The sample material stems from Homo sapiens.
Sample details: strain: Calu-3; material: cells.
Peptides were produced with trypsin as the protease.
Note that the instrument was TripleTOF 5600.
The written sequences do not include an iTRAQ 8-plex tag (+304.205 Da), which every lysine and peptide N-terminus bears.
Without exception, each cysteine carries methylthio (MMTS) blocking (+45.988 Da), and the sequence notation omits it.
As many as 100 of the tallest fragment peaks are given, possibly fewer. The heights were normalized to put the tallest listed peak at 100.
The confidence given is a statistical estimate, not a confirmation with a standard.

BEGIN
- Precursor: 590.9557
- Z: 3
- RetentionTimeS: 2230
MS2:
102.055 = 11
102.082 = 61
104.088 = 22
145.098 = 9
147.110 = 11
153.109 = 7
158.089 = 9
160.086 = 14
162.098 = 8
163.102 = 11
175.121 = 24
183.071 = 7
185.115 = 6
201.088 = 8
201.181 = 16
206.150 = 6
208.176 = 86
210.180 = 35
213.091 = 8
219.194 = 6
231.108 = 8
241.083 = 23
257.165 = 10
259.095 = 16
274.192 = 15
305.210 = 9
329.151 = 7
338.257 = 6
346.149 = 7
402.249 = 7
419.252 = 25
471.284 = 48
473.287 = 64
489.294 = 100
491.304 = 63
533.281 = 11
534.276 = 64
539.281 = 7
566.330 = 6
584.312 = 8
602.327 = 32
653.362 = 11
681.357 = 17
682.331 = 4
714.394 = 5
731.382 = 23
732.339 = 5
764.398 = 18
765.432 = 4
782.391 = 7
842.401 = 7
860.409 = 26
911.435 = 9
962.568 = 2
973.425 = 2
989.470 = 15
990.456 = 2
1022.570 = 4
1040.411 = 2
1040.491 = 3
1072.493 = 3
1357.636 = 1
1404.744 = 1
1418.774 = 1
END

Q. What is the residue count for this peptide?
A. 12 residues in total.

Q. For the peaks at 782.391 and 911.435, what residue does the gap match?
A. The two peaks differ by 129.044; this matches glutamate (E), residue mass 129.043.

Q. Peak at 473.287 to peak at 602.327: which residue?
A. A difference of 129.040 is observed; it matches glutamate (E), residue mass 129.043.

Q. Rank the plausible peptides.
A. NDFTEEEEAQVR (confidence 99%)

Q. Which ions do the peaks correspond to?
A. imm. E 102.055, y1-NH3 158.089, y1 175.121, y2-NH3 257.165, y2 274.192, y3 402.249, b1 419.252, y4 473.287, b2 534.276, y5-H2O 584.312, y5 602.327, a3 653.362, b3 681.357, y6 731.382, b4-H2O 764.398, b4 782.391, y7-H2O 842.401, y7 860.409, b5 911.435, y8 989.470, b6 1040.491, y9-H2O 1072.493